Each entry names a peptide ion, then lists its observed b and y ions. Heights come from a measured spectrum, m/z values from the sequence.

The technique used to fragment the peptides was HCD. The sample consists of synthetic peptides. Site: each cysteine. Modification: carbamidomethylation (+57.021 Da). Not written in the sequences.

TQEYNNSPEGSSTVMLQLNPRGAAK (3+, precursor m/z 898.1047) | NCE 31
-----
147.113  215 = y1
218.150  91 = y2
230.114  999 = b2
289.187  91 = y3
359.156  689 = b3
522.219  77 = b4
599.362  530 = y6
636.262  81 = b5
713.405  463 = y7
743.414  77 = y14 2+
786.930  78 = y15 2+
815.441  211 = y16 2+
826.489  404 = y8
837.337  86 = b7
928.488  981 = y18 2+
954.548  525 = y9
972.004  299 = y19 2+
1029.026  215 = y20 2+
1067.632  406 = y10
1086.047  241 = y21 2+
1167.579  168 = y22 2+
1198.672  570 = y11
1232.100  91 = y23 2+
1297.741  174 = y12
1398.789  74 = y13
1485.821  126 = y14
1629.874  82 = y16
1855.969  102 = y18
-----

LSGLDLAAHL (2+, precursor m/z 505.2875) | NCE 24
-----
132.102  99 = y1
201.123  520 = b2
258.145  125 = b3
269.161  100 = y2
340.198  93 = y3
371.229  94 = b4
376.719  15 = y7 2+
405.229  30 = y8 2+
411.235  156 = y4
439.740  55 = b9 2+
448.745  123 = y9 2+
486.256  87 = b5
524.319  166 = y5
599.340  32 = b6
639.346  575 = y6
670.377  15 = b7
752.430  102 = y7
809.452  999 = y8
878.473  86 = b9
896.484  681 = y9
-----

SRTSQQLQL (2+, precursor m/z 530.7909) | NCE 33
-----
132.102  96 = y1
244.140  74 = b2
260.160  115 = y2
280.643  136 = b5 2+
344.672  211 = b6 2+
373.245  15 = y3
401.214  69 = b7 2+
432.220  83 = b4
465.244  11 = b8 2+
501.303  4 = y4
560.279  383 = b5
688.337  999 = b6
801.421  486 = b7
929.480  127 = b8
-----

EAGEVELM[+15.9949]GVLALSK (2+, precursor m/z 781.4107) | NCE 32
-----
147.113  270 = y1
201.087  255 = b2
234.145  753 = y2
258.108  353 = b3
347.229  504 = y3
387.151  465 = b4
418.266  542 = y4
474.283  40 = y9 2+
486.219  171 = b5
531.350  614 = y5
588.339  50 = y11 2+
615.262  73 = b6
630.419  60 = y6
687.440  712 = y7
728.346  73 = b7
834.475  545 = y8
875.382  39 = b8
947.559  682 = y9
1031.471  45 = b10
1076.602  999 = y10
1175.670  539 = y11
1304.713  76 = y12
1361.734  106 = y13
-----

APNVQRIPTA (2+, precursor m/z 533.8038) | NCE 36
-----
169.097  190 = b2
191.103  70 = y2
283.140  96 = b3
288.155  357 = y3
333.688  94 = b6 2+
382.208  73 = b4
390.230  34 = b7 2+
401.239  37 = y4
438.756  11 = b8 2+
489.280  35 = b9 2+
498.285  278 = y9 2+
510.267  18 = b5
557.341  170 = y5
666.368  299 = b6
685.399  600 = y6
779.452  147 = b7
784.468  594 = y7
898.510  999 = y8
995.563  73 = y9
-----